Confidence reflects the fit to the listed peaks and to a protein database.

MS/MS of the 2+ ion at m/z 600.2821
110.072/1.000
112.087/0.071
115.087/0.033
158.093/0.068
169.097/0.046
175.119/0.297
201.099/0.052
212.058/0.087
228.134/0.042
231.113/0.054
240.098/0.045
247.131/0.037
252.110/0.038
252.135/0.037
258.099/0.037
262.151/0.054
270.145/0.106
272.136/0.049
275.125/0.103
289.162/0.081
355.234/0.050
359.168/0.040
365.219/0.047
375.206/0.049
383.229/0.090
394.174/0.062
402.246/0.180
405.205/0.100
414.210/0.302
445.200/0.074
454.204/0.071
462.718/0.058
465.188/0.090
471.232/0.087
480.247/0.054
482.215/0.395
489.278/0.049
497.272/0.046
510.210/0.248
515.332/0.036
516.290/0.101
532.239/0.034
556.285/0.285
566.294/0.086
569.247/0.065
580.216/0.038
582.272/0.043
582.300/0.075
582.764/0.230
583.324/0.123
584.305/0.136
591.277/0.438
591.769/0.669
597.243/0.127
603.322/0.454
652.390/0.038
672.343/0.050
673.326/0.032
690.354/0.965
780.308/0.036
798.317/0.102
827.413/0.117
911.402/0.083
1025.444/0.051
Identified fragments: 175.119 = y(1) +R, 289.162 = y(2) +N, 402.246 = y(3) +L, 516.290 = y(4) +N, 603.322 = y(5) +S, 690.354 = y(6) +S, 827.413 = y(7) +H, 414.210 = y(7)^2+, 471.232 = y(8)^2+ +N, 510.210 = b(4), 597.243 = b(5) +S, 798.317 = b(7) +SN, 911.402 = b(8) +L, 1025.444 = b(9) +N, 158.093 = y(1)-NH3, 272.136 = y(2)-NH3, 672.343 = y(6)-H2O, 673.326 = y(6)-NH3, 405.205 = y(7)-H2O^2+, 462.718 = y(8)-NH3^2+, 580.216 = b(5)-NH3, 780.308 = b(7)-H2O, 231.113 = a(2), 482.215 = a(4), 569.247 = a(5), 591.277 = p-H2O^2+, 591.769 = p-NH3^2+, 228.134 = internal-NL, 252.110 = internal-NH, 110.072 = immonium H, 112.087 = immonium R-NH3
Sequence: (-17.03)-QFNHSSNLNR 99%
Chemical formula: C50H74N18O17 | Mass error: +1.4 ppm | Bonds covered: 8 of 9 | Protein's organism: Homo sapiens | Measured neutral mass: 1198.550 Da | Residues the ladder does not order: Q1-F2

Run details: Sample origin: Homo sapiens. Conditions of this sample: strain: U2OS; material: cells; method: Q Exactive HF; fraction: F4. Digestion protease: trypsin. Fragment ions were generated by HCD.